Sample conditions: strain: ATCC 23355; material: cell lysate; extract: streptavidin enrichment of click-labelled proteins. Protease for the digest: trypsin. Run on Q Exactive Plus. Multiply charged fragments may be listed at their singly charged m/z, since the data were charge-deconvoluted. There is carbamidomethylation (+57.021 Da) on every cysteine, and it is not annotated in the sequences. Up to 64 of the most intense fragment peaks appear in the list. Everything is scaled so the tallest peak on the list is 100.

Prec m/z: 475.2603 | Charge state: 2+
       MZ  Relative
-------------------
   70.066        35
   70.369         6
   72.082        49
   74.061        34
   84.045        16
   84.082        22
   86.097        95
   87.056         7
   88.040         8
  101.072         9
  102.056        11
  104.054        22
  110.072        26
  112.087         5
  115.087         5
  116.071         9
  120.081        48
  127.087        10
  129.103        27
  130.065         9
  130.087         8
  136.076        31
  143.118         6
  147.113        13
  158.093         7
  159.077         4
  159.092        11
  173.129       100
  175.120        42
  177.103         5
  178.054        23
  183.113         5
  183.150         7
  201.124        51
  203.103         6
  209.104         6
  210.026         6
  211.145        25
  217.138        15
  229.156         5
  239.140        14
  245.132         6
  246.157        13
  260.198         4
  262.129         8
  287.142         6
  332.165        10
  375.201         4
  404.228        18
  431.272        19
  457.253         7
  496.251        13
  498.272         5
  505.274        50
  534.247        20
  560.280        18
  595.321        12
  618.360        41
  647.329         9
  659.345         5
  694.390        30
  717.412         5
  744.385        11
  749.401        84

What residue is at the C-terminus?
Arginine, i.e. R.

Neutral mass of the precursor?
Neutral mass = 2 × (m/z − 1.00728) = 948.506 Da.

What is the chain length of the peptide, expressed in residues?
It contains 9 residues.

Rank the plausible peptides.
SIMLTGTAR
ID confidence: near certain

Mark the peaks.
ion	m/z
imm T	74.061
imm L/I	86.097
imm M	104.054
imm R-NH3	112.087
y1-NH3	158.093
int(TG)	159.077
a2	173.129
y1	175.120
b2-H2O	183.113
b2	201.124
int(IM-CO)	217.138
int(IM)	245.132
y2	246.157
b3	332.165
y7++	375.201
y4	404.228
y5	505.274
y6	618.360
y7	749.401

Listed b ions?
b2 and b3.

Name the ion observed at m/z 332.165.
Peak at m/z 332.165, assigned b3: the first 3 residues (SIM), charge 1+.

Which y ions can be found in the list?
y1, y2, y4, y5, y6 and y7.